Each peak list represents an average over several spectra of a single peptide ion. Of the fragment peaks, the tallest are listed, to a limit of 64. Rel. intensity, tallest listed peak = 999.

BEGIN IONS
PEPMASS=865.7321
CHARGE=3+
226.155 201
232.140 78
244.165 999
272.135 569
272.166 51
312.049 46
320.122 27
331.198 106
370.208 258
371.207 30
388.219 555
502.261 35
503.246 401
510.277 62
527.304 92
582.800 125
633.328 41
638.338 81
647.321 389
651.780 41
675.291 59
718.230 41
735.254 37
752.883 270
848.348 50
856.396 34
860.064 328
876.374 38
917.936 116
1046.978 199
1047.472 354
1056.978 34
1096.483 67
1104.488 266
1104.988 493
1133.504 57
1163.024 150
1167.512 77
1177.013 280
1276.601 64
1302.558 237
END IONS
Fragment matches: 244.165 -> y2+ | 331.198 -> y3+ | 388.219 -> y4+ | 503.246 -> y5+ | 675.291 -> y7+ | 876.374 -> y9+ | 1302.558 -> y14+ | 651.780 -> y14++ | 272.135 -> b2+ | 371.207 -> b3+ | 527.304 -> b4+ | 582.800 -> b10++ | 647.321 -> b11++ | 1046.978 -> b20++ | 1104.488 -> b21++ | 226.155 -> y2-H2O+ | 370.208 -> y4-H2O+ | 510.277 -> b4-NH3+ | 1276.601 -> b11-NH3+ | 1167.512 -> b23-H2O++ | 860.064 -> p-NH3+++ | 1047.472 -> b20++ M+1 | 1104.988 -> b21++ M+1
Candidates, best first:
- RDVRPPAGWEEPGASNNSGDN(deam)GSPK	90%
PTMs: deamidation on N21
Molecular formula: C107H163N35O41
Share of listed intensity explained: 80%

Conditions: Taxon: Escherichia coli. Precursors were fragmented using HCD.